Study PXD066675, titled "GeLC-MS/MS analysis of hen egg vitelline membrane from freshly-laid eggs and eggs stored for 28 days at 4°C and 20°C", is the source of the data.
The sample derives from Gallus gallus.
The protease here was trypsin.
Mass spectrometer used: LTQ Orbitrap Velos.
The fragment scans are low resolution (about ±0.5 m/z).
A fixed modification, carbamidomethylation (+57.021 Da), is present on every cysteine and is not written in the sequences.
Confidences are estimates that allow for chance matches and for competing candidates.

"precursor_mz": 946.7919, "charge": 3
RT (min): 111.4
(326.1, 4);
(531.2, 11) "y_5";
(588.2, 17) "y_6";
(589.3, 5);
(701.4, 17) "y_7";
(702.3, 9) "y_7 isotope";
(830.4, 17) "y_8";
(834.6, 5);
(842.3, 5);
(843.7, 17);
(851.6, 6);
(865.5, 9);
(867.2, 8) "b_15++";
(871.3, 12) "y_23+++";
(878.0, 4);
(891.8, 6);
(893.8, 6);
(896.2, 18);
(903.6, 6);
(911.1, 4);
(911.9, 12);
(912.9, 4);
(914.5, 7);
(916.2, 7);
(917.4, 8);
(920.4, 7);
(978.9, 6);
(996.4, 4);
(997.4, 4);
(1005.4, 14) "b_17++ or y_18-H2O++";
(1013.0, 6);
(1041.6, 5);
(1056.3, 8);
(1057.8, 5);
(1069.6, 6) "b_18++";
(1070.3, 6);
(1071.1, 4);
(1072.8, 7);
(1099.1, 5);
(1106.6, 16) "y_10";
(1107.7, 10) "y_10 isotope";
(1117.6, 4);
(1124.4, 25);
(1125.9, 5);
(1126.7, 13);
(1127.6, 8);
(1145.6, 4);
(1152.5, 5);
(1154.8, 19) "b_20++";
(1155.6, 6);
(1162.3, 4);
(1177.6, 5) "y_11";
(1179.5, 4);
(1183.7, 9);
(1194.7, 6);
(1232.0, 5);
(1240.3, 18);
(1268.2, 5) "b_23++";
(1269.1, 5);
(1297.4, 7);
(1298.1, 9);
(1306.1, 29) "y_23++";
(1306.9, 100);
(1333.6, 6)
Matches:
1. VQPLDEEMKDSFQNAYLELGGLGER 90%
Mods: none
Mass error: -0.1 ppm
Explained intensity: 31%
Taxon: Gallus gallus
Observed mass: 2837.354 Da
Residues the ladder does not order: V1-Q2, P3-N14, Y16-L17, G21-G23, E24-R25